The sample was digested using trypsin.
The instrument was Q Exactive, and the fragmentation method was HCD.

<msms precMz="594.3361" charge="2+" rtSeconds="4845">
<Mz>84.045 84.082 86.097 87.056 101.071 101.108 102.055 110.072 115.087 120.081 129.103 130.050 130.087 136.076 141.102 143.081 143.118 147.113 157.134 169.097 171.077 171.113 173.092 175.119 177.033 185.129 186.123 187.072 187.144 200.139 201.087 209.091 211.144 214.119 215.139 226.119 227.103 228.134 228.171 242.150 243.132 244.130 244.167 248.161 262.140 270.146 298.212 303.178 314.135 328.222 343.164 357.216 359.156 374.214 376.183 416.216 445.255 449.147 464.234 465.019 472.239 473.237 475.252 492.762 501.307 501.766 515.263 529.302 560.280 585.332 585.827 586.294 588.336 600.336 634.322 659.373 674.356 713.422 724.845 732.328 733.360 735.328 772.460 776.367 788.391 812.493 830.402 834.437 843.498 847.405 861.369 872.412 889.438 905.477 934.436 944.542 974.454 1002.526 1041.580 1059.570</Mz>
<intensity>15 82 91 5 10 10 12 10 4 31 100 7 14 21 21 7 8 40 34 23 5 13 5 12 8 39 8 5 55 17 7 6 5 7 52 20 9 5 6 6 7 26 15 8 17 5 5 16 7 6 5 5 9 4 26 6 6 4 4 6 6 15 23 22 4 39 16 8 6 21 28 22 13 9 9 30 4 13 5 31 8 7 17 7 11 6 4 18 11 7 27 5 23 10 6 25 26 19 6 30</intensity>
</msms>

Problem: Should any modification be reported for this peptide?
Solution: No, there is none to report.

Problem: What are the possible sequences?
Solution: KDTALAIVNDK
Posterior probability: 99%
Runners-up: none found

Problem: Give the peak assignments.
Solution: 129.10 y1-H2O; 86.10 L/I immonium; 84.08 K-NH3 immonium; 147.11 y1; 1059.57 y10; 659.37 y6; 585.83 precursor-NH3²⁺; 376.18 y3; 244.13 b2; 944.54 y9; 475.25 y4; 585.33 precursor-H2O²⁺; 226.12 b2-H2O; 772.46 y7; 262.14 y2; 130.09 y1-NH3; 588.34 y5; 713.42 b7; 843.50 y8; 101.11 a1; 227.10 b2-NH3; 600.34 b6; 359.16 y3-NH3; 529.30 b5; 812.49 b8; 416.22 b4; 357.22 b7²⁺; 298.21 internal LAI; 87.06 N immonium; 501.31 a5

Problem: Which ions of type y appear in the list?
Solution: y1, y2, y3, y4, y5, y6, y7, y8, y9 and y10.